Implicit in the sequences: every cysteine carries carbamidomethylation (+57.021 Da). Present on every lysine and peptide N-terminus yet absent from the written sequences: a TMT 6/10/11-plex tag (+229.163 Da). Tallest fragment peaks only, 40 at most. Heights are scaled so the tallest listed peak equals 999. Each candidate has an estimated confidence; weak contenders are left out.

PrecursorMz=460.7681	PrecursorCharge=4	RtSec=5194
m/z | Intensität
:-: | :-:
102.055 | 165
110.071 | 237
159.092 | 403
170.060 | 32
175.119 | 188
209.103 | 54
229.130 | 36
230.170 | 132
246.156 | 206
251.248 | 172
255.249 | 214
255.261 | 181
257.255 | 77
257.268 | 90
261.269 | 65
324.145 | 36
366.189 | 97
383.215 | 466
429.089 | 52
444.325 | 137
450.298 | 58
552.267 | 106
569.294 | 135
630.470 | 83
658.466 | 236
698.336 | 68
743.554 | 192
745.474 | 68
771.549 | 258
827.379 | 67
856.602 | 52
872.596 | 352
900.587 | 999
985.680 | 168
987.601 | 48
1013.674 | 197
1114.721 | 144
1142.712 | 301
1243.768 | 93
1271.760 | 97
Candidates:
* AKLELEEWHAR, 99%
Mods: only the fixed ones; Molecular formula: C78[13C]8H136N20[15N]2O22; Calculated mass: 1839.0409 Da
Annotation:
m/z 102.055: immonium E
m/z 110.071: immonium H
m/z 159.092: immonium W
m/z 175.119: y1
m/z 209.103: HA internal
m/z 229.130: y2-NH3
m/z 230.170: tag ion
m/z 246.156: y2
m/z 324.145: WH internal
m/z 366.189: y3-NH3
m/z 383.215: y3
m/z 552.267: y4-NH3
m/z 569.294: y4
m/z 630.470: a2
m/z 658.466: b2
m/z 698.336: y5
m/z 743.554: a3
m/z 771.549: b3
m/z 827.379: y6
m/z 872.596: a4
m/z 900.587: b4
m/z 985.680: a5
m/z 1013.674: b5
m/z 1114.721: a6
m/z 1142.712: b6
m/z 1243.768: a7
m/z 1271.760: b7

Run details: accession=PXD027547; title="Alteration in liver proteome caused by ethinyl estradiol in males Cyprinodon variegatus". In terms of species, the sample is from Cyprinodon variegatus. Experimental condition: run type: fraction series; material: liver; sex: male; TMT mix: 5 ethinyl estradiol 100 ng/L pools and 5 solvent control (DMSO) pools; time: 7 days exposure. The digestion used trypsin. MS instrument: LTQ Orbitrap Elite.